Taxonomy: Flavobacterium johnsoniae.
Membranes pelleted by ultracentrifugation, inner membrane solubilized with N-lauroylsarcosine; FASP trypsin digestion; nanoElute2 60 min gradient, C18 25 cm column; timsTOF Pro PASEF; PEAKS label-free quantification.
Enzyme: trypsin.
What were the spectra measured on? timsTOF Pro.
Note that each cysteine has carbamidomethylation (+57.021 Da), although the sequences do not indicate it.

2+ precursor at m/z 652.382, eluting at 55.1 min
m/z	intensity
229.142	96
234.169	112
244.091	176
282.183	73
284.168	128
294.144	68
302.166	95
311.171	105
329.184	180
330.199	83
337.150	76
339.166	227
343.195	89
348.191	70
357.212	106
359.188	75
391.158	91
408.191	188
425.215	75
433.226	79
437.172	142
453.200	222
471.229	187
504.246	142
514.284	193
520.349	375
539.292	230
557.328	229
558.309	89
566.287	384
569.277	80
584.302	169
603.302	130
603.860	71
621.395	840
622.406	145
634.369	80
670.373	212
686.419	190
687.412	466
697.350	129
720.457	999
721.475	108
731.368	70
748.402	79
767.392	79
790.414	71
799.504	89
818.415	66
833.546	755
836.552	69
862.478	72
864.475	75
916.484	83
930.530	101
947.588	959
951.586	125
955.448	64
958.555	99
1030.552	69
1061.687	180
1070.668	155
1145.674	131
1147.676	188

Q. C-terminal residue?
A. Lysine (K).

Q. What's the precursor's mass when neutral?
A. (m/z − 1.00728) × 2 = 1302.749 Da.

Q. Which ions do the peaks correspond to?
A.
ion	m/z
y4	520.349
y5 +T	621.395
y6 +V	720.457
y7 +L	833.546
y8 +N	947.588
b2 +EN	244.091
b5 +LNL	584.302
b3-H2O	339.166
b5-H2O	566.287
b7-NH3	767.392
a3	329.184
int(VTF)	348.191

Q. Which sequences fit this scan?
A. {"ENLNLVTFLIK": "99%"}
Probably co-isolated: TNLILDIFAQR [z=2] - y5 634.369, b6 670.373, y7 862.478, b8 930.530